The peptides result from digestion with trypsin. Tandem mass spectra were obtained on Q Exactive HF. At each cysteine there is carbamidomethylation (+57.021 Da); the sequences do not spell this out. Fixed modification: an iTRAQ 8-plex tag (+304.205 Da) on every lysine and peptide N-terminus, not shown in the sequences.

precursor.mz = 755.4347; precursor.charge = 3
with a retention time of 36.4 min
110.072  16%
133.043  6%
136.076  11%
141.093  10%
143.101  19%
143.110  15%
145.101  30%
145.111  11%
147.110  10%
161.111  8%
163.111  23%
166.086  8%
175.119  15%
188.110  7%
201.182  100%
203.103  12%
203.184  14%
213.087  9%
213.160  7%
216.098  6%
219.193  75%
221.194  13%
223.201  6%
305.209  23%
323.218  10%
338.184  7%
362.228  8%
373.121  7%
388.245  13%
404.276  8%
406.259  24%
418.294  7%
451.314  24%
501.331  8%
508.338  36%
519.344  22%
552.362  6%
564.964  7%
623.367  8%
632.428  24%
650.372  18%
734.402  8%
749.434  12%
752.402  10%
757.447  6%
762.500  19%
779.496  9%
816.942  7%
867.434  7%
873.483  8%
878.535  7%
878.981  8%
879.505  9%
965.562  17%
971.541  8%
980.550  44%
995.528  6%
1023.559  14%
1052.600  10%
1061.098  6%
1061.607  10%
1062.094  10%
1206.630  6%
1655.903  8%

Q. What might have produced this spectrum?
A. TILFADKDEDGK
P(correct): 99%
Other candidates: none

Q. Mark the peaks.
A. 451.314: y1, 508.338: y2, 623.367: y3, 752.402: y4, 867.434: y5, 650.372: y6^2, 816.942: y9^2, 873.483: y10^2, 406.259: b1, 519.344: b2, 632.428: b3, 779.496: b4, 965.562: b6, 878.981: b10^2, 734.402: y4-H2O, 501.331: b2-H2O, 749.434: precursor-H2O^3

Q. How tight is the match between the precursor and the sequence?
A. The calculated m/z equals 755.4349; accordingly, the error equals -0.2 ppm.